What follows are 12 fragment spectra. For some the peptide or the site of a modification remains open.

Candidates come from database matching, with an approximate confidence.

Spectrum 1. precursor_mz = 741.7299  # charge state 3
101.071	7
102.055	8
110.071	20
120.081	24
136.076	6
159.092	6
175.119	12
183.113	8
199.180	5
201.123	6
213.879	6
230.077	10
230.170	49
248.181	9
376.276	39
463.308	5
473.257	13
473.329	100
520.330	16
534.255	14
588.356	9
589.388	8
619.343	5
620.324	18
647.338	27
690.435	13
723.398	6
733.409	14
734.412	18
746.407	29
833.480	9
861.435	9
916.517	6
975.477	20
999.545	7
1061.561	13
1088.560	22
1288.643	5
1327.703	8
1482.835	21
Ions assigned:
| m/z | ion |
|---|---|
| 376.276 | y1 +K(tmt) |
| 473.329 | y2 +P |
| 588.356 | y3 +D |
| 534.255 | b3 +(tmt)-SGC(cam) |
| 647.338 | b4 +I |
| 746.407 | b5 +V |
| 861.435 | b6 +N(deam) |
| 975.477 | b7 +N |
| 1088.560 | b8 +L |
| 1288.643 | b10 +AE |
| 619.343 | a4 |
| 183.113 | int. TV-H2O |
| 201.123 | int. TV |
| 230.077 | int. N(deam)N |
| 102.055 | imm E |
| 120.081 | imm F |
| 230.170 | intact tag |
Suggested sequence: (tmt)-SGC(cam)IVN(deam)NLAEFTVDPK(tmt) (fairly confident, 95%)
Precursor error: +0.9 ppm | Bonds covered: 10 of 15 | From protein: Filamin-B (FLNB, O75369)

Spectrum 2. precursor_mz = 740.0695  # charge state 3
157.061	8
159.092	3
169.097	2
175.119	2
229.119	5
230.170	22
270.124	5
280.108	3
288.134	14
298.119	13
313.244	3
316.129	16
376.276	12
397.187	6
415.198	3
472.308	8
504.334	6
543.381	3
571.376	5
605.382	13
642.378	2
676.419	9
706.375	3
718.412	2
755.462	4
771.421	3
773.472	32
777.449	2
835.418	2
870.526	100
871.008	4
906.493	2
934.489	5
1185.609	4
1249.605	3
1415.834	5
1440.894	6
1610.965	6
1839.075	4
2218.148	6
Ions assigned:
| m/z | ion |
|---|---|
| 376.276 | y1 +K(tmt) |
| 504.334 | y2 +Q |
| 605.382 | y3 +T |
| 676.419 | y4 +A |
| 773.472 | y5 +P |
| 870.526 | y6 +P |
| 1440.894 | y10 |
| 316.129 | b2 +EW |
| 415.198 | b3 +V |
| 1249.605 | b9 |
| 755.462 | y5-H2O |
| 1610.965 | y12-CH4SO |
| 1839.075 | y14-CH4SO |
| 298.119 | b2-H2O |
| 397.187 | b3-H2O |
| 1185.609 | b9-CH4SO |
| 288.134 | a2 |
| 169.097 | int. PA |
| 229.119 | int. VE |
| 472.308 | int. GGK(tmt) |
| 571.376 | int. GGK(tmt)V |
| 159.092 | imm W |
| 230.170 | intact tag |
Suggested sequence: EWVESM(ox)GGK(tmt)VPPATQK(tmt) (confident, 99%)
Precursor error: -0.1 ppm | Bonds covered: 10 of 15

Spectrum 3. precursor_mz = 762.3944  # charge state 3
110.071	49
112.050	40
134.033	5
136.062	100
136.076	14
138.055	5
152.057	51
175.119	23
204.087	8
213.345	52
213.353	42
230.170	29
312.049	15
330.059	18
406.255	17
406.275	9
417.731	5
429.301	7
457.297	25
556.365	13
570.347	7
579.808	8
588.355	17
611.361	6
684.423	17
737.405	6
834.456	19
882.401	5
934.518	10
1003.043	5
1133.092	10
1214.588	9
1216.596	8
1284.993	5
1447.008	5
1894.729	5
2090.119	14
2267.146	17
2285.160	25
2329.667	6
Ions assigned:
| m/z | ion |
|---|---|
| 175.119 | y1 +R |
| 611.361 | y5 |
| 1214.588 | y10 |
| 457.297 | b3 +(tmt)-AGV |
| 556.365 | b4 +V |
| 684.423 | b5 +Q |
| 934.518 | b7 +YS |
| 579.808 | b9++ +HS |
| 429.301 | a3 |
| 2285.160 | prec |
| 110.071 | imm H |
| 136.076 | imm Y |
| 230.170 | intact tag |
Suggested sequence: (tmt)-AGVVQYSHSQMQEHVSLR (fairly confident, 90%)
Precursor error: +1.2 ppm | Bonds covered: 8 of 17 | From protein: Collagen alpha-1(VI) chain (COL6A1, P12109)

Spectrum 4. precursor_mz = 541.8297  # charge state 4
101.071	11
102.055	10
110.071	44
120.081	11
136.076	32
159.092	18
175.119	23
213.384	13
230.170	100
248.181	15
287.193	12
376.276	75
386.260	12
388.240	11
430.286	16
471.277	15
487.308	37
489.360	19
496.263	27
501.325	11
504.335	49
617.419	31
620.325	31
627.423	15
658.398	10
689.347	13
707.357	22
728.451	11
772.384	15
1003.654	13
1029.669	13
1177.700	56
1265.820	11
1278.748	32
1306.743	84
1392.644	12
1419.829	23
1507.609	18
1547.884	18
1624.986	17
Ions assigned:
| m/z | ion |
|---|---|
| 376.276 | y1 +K(tmt) |
| 504.335 | y2 +Q |
| 617.419 | y3 +L |
| 620.325 | b3 +(tmt)-FQN(deam) |
| 707.357 | b4 +S |
| 1177.700 | b6 +LK(tmt) |
| 1306.743 | b7 +E |
| 1419.829 | b8 +L |
| 1547.884 | b9 +Q |
| 487.308 | y2-NH3 |
| 728.451 | y4-NH3 |
| 689.347 | b4-H2O |
| 1278.748 | a7 |
| 101.071 | imm Q |
| 102.055 | imm E |
| 120.081 | imm F |
| 230.170 | intact tag |
Suggested sequence: (tmt)-FQN(deam)SLK(tmt)ELQLQK(tmt) (fairly confident, 85%); (tmt)-FQ(deam)NSLK(tmt)ELQLQK(tmt) (doubtful, 15%)
The peaks do not settle the modification site.
Precursor error: +1.2 ppm | Bonds covered: 8 of 11 | From protein: Desmoplakin (DSP, P15924)

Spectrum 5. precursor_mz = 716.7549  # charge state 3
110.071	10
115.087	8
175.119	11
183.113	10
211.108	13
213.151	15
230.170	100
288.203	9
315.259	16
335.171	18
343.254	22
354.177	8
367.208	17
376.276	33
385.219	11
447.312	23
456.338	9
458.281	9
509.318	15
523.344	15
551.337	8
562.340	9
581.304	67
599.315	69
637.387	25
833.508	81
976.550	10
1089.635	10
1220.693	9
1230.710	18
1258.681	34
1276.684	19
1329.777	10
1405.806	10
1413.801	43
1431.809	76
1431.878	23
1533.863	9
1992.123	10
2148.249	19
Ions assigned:
| m/z | ion |
|---|---|
| 376.276 | y1 +K(tmt) |
| 447.312 | y2 +A |
| 562.340 | y3 +N(deam) |
| 343.254 | b1 +(tmt)-I |
| 458.281 | b2 +D |
| 1220.693 | b6 |
| 1413.801 | b8-NH3 |
| 315.259 | a1 |
| 2148.249 | prec |
| 230.170 | intact tag |
Suggested sequence: (tmt)-IDFEK(tmt)EPLGVN(deam)AK(tmt) (confident, 99%)
Precursor error: -0.8 ppm | Bonds covered: 6 of 12 | From protein: Cytoplasmic aconitate hydratase (ACO1, P21399)

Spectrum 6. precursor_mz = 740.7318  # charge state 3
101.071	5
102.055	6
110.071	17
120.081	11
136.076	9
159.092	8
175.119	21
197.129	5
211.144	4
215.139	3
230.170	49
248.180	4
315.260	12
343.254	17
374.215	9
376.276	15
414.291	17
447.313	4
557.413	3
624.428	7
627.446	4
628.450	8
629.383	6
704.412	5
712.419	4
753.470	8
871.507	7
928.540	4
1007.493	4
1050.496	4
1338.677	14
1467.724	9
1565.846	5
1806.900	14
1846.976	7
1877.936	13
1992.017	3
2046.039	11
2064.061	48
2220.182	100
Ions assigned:
| m/z | ion |
|---|---|
| 175.119 | y1 +R |
| 374.215 | y3 +AQ |
| 1467.724 | y13 |
| 1806.900 | y16 +PLE |
| 1877.936 | y17 +A |
| 343.254 | b1 +(tmt)-I |
| 414.291 | b2 +A |
| 624.428 | b4 +PL |
| 753.470 | b5 +E |
| 1846.976 | b15 |
| 315.260 | a1 |
| 2220.182 | prec |
| 101.071 | imm Q |
| 102.055 | imm E |
| 120.081 | imm F |
| 230.170 | intact tag |
Suggested sequence: (tmt)-IAPLEEGTLPFNLAEAQR and a sodium ion in place of a proton (+21.982 Da), position not fixed by the fragments (tentative, 40%); other (tentative, 60%)

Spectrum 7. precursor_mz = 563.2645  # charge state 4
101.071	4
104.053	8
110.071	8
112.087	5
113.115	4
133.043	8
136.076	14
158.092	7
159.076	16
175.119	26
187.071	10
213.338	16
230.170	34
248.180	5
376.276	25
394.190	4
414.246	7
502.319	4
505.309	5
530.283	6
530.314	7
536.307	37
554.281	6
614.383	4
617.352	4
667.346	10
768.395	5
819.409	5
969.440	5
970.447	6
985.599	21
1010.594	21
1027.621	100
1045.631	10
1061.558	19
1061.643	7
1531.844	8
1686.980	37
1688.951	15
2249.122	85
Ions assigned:
| m/z | ion |
|---|---|
| 376.276 | y1 +K(tmt) |
| 536.307 | y2 +C(cam) |
| 667.346 | y3 +M |
| 768.395 | y4 +T |
| 187.071 | b2 +DA |
| 159.076 | a2 |
| 101.071 | imm Q |
| 104.053 | imm M |
| 133.043 | imm C(cam) |
| 136.076 | imm Y |
| 230.170 | intact tag |
Suggested sequence: DADGK(tmt)SYNNQC(cam)TMC(cam)K(tmt) (fairly confident, 90%)
Precursor error: +0.4 ppm | Bonds covered: 5 of 14 | From protein: Serine protease inhibitor Kazal-type 5 (SPINK5, Q9NQ38)

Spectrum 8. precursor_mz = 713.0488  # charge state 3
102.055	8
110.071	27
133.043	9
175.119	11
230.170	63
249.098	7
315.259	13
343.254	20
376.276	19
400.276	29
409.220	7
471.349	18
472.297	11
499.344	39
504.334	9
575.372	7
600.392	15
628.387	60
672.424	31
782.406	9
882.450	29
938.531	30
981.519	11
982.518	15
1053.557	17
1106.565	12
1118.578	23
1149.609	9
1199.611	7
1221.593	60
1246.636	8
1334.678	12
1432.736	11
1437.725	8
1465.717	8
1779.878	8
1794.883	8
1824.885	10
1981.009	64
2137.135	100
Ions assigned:
| m/z | ion |
|---|---|
| 376.276 | y1 +K(tmt) |
| 504.334 | y2 +Q |
| 575.372 | y3 +A |
| 672.424 | y4 +P |
| 1794.883 | y14 |
| 343.254 | b1 +(tmt)-L |
| 472.297 | b2 +E |
| 1106.565 | b8 |
| 1221.593 | b9 +D |
| 1334.678 | b10 +L |
| 1465.717 | b11 +M |
| 315.259 | a1 |
| 1437.725 | a11 |
| 2137.135 | prec |
| 102.055 | imm E |
| 230.170 | intact tag |
Suggested sequence: (tmt)-LEQGQAIDDLMPAQK(tmt) plus a sodium ion in place of a proton (+21.982 Da), site not determined (fairly confident, 90%)
From protein: Creatine kinase B-type (CKB, P12277)

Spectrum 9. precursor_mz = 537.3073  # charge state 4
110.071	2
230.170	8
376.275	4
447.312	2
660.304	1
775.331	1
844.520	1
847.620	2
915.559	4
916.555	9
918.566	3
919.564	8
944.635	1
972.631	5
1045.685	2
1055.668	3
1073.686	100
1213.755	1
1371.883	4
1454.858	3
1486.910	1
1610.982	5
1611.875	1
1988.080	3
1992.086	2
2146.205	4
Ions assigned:
| m/z | ion |
|---|---|
| 376.275 | y1 +K(tmt) |
| 447.312 | y2 +A |
| 1371.883 | y8 |
| 1486.910 | y9 +N(deam) |
| 660.304 | b4 |
| 775.331 | b5 +N(deam) |
| 2146.205 | prec |
| 230.170 | intact tag |
Suggested sequence: (tmt)-EGEDN(deam)SK(tmt)RNPIAK(tmt) (fairly confident, 85%); other (doubtful, 15%)
Precursor error: +0.1 ppm | Bonds covered: 4 of 12

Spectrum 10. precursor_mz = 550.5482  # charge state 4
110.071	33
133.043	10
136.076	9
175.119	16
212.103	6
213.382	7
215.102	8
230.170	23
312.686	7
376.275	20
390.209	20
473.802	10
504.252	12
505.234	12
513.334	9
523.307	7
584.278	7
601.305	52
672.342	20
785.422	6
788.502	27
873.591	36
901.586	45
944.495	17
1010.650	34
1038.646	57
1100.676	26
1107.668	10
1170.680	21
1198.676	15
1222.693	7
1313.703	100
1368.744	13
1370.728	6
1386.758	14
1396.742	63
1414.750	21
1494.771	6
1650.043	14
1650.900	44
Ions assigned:
| m/z | ion |
|---|---|
| 175.119 | y1 +R |
| 390.209 | y4 +AGS |
| 504.252 | y5 +N |
| 601.305 | y6 +P |
| 672.342 | y7 +A |
| 785.422 | y8 +I |
| 788.502 | b3 +(tmt)-K(tmt)SN |
| 901.586 | b4 +I |
| 1038.646 | b5 +H |
| 1198.676 | b6 +C(cam) |
| 1313.703 | b7 +N(deam) |
| 1414.750 | b8 +T |
| 584.278 | y6-NH3 |
| 1396.742 | b8-H2O |
| 873.591 | a4 |
| 1010.650 | a5 |
| 1170.680 | a6 |
| 1386.758 | a8 |
| 212.103 | int. PN |
| 110.071 | imm H |
| 133.043 | imm C(cam) |
| 230.170 | intact tag |
Suggested sequence: (tmt)-K(tmt)SNIHC(cam)N(deam)TIAPNAGSR (fairly confident, 95%)
Precursor error: +0.2 ppm | Bonds covered: 11 of 15 | From protein: Peroxisomal multifunctional enzyme type 2 (HSD17B4, P51659)

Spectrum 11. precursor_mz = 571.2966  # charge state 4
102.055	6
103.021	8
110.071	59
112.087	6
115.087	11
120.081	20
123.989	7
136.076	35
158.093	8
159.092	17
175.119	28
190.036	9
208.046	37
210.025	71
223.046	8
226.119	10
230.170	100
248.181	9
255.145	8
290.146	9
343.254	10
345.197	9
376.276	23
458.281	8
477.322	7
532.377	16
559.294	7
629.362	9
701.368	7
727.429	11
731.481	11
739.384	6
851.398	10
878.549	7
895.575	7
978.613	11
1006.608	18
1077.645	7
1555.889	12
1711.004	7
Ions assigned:
| m/z | ion |
|---|---|
| 175.119 | y1 +R |
| 345.197 | b1 +(tmt)-D |
| 458.281 | b2 +L |
| 851.398 | b5 +YDD |
| 158.093 | y1-NH3 |
| 255.145 | y2-NH3 |
| 102.055 | imm E |
| 110.071 | imm H |
| 112.087 | imm R-NH3 |
| 120.081 | imm F |
| 136.076 | imm Y |
| 230.170 | intact tag |
Suggested sequence: (tmt)-DLYDDHFK(tmt)AVESMPR isolated at M+1 (tentative, 55%); (tmt)-DTRQSYANSSSFQRHIR (doubtful, 5%); other (tentative, 40%)
The evidence is split between these peptides.

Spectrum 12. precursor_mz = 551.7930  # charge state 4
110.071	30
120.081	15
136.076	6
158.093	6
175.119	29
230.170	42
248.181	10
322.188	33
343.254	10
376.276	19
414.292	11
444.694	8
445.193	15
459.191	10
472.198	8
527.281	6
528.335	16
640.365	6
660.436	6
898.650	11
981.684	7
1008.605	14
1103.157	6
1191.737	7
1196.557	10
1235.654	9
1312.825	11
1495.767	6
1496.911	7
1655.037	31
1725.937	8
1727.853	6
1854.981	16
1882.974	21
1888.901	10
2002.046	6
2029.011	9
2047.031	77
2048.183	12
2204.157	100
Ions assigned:
| m/z | ion |
|---|---|
| 175.119 | y1 +R |
| 322.188 | y2 +F |
| 1008.605 | y6 |
| 343.254 | b1 +(tmt)-I |
| 414.292 | b2 +A |
| 528.335 | b3 +N |
| 1196.557 | b9 |
| 1882.974 | b13 |
| 158.093 | y1-NH3 |
| 1854.981 | a13 |
| 2204.157 | prec |
| 120.081 | imm F |
| 230.170 | intact tag |
Suggested sequence: (tmt)-IANLGSC(cam)NDSK(tmt)LEFR with a sodium ion in place of a proton (+21.982 Da) (unlocalised) (tentative, 40%); other (tentative, 60%)

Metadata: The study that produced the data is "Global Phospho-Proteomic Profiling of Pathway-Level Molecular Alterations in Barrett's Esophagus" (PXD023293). Organism of origin: Homo sapiens. Enzymatic digestion was performed using trypsin. Acquisition instrument: Q Exactive HF-X. Fragments with a clear isotope pattern were recalculated as singly charged ions.